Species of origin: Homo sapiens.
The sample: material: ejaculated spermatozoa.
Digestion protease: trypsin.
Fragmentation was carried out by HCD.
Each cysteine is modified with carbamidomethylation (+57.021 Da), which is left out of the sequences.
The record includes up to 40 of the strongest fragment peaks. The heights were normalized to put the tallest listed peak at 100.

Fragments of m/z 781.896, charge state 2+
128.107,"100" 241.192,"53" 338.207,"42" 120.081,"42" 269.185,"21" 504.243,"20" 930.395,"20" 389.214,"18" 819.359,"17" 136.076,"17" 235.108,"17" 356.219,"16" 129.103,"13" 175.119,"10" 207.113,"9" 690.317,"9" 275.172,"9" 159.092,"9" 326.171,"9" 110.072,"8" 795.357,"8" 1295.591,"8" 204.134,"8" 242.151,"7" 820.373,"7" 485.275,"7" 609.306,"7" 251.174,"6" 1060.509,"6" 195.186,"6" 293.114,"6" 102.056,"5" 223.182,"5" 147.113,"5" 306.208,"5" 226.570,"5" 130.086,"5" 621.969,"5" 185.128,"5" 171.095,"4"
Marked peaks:
102.056 → E immonium
120.081 → F immonium
128.107 → a1
129.103 → y1-H2O
130.086 → y1-NH3
147.113 → y1
159.092 → W immonium
204.134 → y2
207.113 → int. SF-CO
235.108 → int. SF
241.192 → a2
242.151 → int. LQ
251.174 → b2-H2O
269.185 → b2
275.172 → y3
338.207 → b3-H2O
356.219 → b3
389.214 → y4
485.275 → b4-H2O
504.243 → y5
690.317 → y6
819.359 → y7
930.395 → y8-NH3
1060.509 → y9
Putative IDs:
1. (ac)-LLSFLQEWDNAGK: firm, 99%
Modifications: acetylation on the N-terminus; Molecular formula: C72H107N17O22; Share of listed intensity explained: 80%; Bonds covered: 10 of 12; From protein: Armadillo-like helical domain containing protein 1 (ARMH1, Q6PIY5); Organism: Homo sapiens; Neutral mass: 1561.777 Da; Residues the ladder does not order: L1-L2, L5-Q6